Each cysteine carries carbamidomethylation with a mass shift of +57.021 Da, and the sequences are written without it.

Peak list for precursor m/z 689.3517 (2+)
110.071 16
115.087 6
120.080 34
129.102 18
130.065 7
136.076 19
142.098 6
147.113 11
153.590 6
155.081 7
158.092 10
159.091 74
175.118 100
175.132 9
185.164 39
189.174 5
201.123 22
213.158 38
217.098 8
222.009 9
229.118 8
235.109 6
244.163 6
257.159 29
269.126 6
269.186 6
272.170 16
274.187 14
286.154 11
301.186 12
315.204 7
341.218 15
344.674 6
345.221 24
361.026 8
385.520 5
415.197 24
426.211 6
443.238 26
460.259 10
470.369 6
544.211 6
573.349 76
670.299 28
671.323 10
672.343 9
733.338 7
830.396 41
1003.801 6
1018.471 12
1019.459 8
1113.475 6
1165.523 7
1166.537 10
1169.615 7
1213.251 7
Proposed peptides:
* VLFSTPGSEN(+0.98)AVR (0.95)
Modifications: deamidation on N10 | Elemental formula: C60H96N16O21 | Monoisotopic mass: 1376.6936 Da | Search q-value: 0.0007 | Protein: Molybdenum cofactor biosynthesis protein B (moaB, A0A0K2GB33) | Neutral mass: 1376.689 Da | Order taken from the database: V1-L2, S4-T5, G7-N10
Explained peaks: 175.118 (y1) | 274.187 (y2) | 345.221 (y3) | 733.338 (y7) | 830.396 (y8) | 1018.471 (y10) | 1165.523 (y11) | 213.158 (b2) | 158.092 (y1-NH3) | 257.159 (y2-NH3) | 185.164 (a2) | 120.080 (imm. F)

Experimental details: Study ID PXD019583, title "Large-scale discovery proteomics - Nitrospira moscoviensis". The sample material stems from Nitrospira moscoviensis. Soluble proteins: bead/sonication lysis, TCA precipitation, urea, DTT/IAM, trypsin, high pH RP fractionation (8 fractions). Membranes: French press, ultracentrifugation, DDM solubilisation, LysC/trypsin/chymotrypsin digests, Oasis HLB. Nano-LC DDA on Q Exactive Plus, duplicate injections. Digestion was done with trypsin.